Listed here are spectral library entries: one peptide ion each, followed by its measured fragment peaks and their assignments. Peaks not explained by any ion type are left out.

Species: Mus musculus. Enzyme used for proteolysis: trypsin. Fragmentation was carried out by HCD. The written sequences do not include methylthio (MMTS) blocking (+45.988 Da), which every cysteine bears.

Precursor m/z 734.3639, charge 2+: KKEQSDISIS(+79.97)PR
[175.119,4] y1+
[257.197,4] b2+
[272.171,21] y2+
[439.170,1] y3+
[541.308,2] y5-H3PO4+
[621.327,12] y11-H3PO4++
[639.284,1] y5+
[654.393,3] y6-H3PO4+
[670.318,5] y11++
[685.375,100] precursor-H3PO4++
[769.418,1] y7-H3PO4+
[829.445,3] b7+
[856.449,4] y8-H3PO4+
[954.431,1] y8+
[984.510,4] y9-H3PO4+
[1065.465,1] y9-NH3+
[1098.580,9] b10-H3PO4+
[1113.553,12] y10-H3PO4+
[1193.520,1] y10-H2O+
[1211.536,2] y10+
Reliability: 0.98

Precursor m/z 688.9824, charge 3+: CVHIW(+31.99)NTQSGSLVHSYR
[175.119,22] y1+
[201.123,8] int(SL)
[221.077,20] a2+
[223.155,17] int(HI-CO)
[251.150,11] int(HI)
[281.639,24] y4++
[338.182,9] y2+
[368.121,9] b3-H2O+
[386.130,100] b3+
[425.214,37] y3+
[457.685,11] b7-H2O++
[466.693,18] b7++
[471.220,17] a4+
[499.214,29] b4+
[503.259,9] y9++
[562.273,78] y4+
[606.293,20] y15+++
[661.341,50] y5+
[682.981,5] precursor-H2O+++
[717.282,11] b5+
[774.427,18] y6+
[775.358,11] y13-NH3++
[783.868,9] y13++
[831.326,16] b6+
[840.409,8] y14++
[840.910,10] y14++ isotope
[861.456,17] y7+
[908.935,10] y15++
[918.478,41] y8+
[932.375,14] b7+
[1005.510,73] y9+
[1133.568,9] y10+
[1134.575,10] y10+ isotope
[1291.517,8] b11+
Reliability: 0.90

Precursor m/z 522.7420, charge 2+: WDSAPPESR
[84.045,11] immonium E-H2O
[102.055,9] immonium E
[112.087,3] immonium R-NH3
[158.092,3] y1-NH3+
[159.092,65] immonium W
[175.119,50] y1+
[262.151,21] y2+
[293.153,27] y5++
[302.114,20] b2+
[371.136,9] b3-H2O+
[389.146,10] b3+
[488.248,12] y4+
[514.229,10] precursor-NH3++
[568.277,8] y5-NH3+
[585.300,100] y5+
[656.339,19] y6+
[743.370,63] y7+
[858.394,24] y8+
Reliability: 0.99

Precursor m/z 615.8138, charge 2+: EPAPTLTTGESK
[141.102,6] int(PA-CO)
[147.113,8] y1+
[169.097,8] int(PA)
[199.108,16] a2+
[209.092,12] b2-H2O+
[227.103,6] b2+
[234.145,19] y2+
[270.145,6] a3+
[298.140,4] b3+
[409.716,7] y8-H2O++
[420.209,10] y4+
[458.243,12] y9-H2O++
[467.248,100] y9++
[478.230,15] b5-H2O+
[493.760,4] y10-H2O++
[502.766,11] y10++
[521.257,23] y5+
[551.290,4] y11++
[622.304,63] y6+
[735.388,44] y7+
[818.425,4] y8-H2O+
[836.436,34] y8+
[915.478,5] y9-H2O+
[933.489,64] y9+
[986.517,4] y10-H2O+
[1004.526,26] y10+
Reliability: 0.99